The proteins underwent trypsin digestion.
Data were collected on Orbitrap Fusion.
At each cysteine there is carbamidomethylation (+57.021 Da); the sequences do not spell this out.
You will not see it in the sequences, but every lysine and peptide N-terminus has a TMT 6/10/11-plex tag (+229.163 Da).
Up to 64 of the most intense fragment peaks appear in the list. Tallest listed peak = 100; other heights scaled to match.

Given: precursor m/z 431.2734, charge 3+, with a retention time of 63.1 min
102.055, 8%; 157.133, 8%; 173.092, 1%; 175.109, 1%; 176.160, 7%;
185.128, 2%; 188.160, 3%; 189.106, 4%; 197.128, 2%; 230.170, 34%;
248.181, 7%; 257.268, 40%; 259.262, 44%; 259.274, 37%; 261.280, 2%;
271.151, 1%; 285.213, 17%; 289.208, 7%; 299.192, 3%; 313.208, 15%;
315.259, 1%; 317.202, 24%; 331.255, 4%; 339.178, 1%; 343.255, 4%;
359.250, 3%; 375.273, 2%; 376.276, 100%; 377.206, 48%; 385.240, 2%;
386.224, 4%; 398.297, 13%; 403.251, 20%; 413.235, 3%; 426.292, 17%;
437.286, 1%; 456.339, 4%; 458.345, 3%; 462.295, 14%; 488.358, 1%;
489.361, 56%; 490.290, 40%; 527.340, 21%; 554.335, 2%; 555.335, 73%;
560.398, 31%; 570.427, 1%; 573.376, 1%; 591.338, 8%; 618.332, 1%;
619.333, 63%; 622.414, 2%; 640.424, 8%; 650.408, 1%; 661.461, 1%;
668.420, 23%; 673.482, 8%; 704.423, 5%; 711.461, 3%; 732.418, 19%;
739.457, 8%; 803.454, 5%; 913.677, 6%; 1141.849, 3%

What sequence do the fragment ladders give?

The neutral mass of the precursor (m/z 431.2734, 3+) is 1290.798 Da.

y ions, from the C-terminus, starting at water plus a proton (19.018):
y1 376.276: +357.258 = K(+229.16)
y2 489.361: +113.085 = L/I
y3 560.398: +71.037 = A
y4 673.482: +113.084 = L/I
From the last y ion to the whole peptide (MH+): 618.32 = a stretch of undetermined residues

b ladder (N-terminus first), start = proton (1.007):
b1 377.206: +376.199 = M(+15.99) with the terminal +229.16
b2 490.290: +113.084 = L/I
b3 619.333: +129.043 = E
b4 732.418: +113.085 = L/I
b5 803.454: +71.036 = A
Last b ion to MH+ minus water: 470.34 = a gap that fits K(+229.16) + L/I (order open)

The peptide that matches is M[Oxidation]LELAIK, with a calculated mass of 1290.799 Da. Telling L from I takes more than these masses.

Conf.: confident, 99%
Fragment assignments: 376.28 is y1 | 489.36 is y2 | 560.40 is y3 | 673.48 is y4 | 377.21 is b1 | 490.29 is b2 | 619.33 is b3 | 732.42 is b4 | 803.45 is b5 | 359.25 is y1-NH3 | 426.29 is b2-CH4SO | 555.34 is b3-CH4SO | 668.42 is b4-CH4SO | 739.46 is b5-CH4SO | 462.30 is a2 | 591.34 is a3 | 704.42 is a4 | 157.13 is int. LA-CO | 185.13 is int. LA | 102.06 is imm. E | 230.17 is cleaved tag